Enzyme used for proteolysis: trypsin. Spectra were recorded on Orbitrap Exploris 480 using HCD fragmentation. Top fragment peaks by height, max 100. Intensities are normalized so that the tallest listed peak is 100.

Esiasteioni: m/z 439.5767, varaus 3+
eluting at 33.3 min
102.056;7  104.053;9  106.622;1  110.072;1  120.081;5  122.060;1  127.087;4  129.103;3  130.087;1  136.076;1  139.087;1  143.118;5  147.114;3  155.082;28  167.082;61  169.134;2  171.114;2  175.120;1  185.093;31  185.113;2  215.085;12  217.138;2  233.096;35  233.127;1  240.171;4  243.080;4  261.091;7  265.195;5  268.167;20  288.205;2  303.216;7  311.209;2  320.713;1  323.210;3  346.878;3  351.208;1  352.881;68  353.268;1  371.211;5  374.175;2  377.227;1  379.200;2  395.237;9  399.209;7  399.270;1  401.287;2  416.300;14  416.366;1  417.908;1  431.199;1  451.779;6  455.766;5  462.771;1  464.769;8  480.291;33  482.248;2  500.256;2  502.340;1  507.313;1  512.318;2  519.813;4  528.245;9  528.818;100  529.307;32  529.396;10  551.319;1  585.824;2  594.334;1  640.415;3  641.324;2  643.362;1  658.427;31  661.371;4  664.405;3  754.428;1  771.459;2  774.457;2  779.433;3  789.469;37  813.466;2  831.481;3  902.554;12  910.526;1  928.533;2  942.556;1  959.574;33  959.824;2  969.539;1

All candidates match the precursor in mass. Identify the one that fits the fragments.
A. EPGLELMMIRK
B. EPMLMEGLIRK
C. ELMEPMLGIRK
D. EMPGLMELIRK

The answer is D, EMPGLMELIRK.

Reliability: secure, 99%
Ion assignments: {"102.056": "a1", "104.053": "imm(M)", "127.087": "PG-28 internal", "129.103": "y1-18", "130.087": "y1-17", "143.118": "GL-28 internal", "147.114": "y1", "155.082": "PG internal", "171.114": "GL internal", "233.096": "a2", "243.080": "b2-18", "261.091": "b2", "265.195": "y4^2", "268.167": "PGL internal", "303.216": "y2", "320.713": "y5-18^2", "352.881": "y9^3", "374.175": "LME internal", "395.237": "y6^2", "399.209": "MPGL internal", "399.270": "y3-17", "416.300": "y3", "431.199": "GLME internal", "451.779": "y7^2", "480.291": "y8^2", "512.318": "ELIR internal", "519.813": "y9-18^2", "528.818": "y9^2", "585.824": "y10-17^2", "594.334": "y10^2", "640.415": "y5-18", "658.427": "y5", "771.459": "y6-18", "789.469": "y6", "902.554": "y7", "942.556": "y8-17", "959.574": "y8"}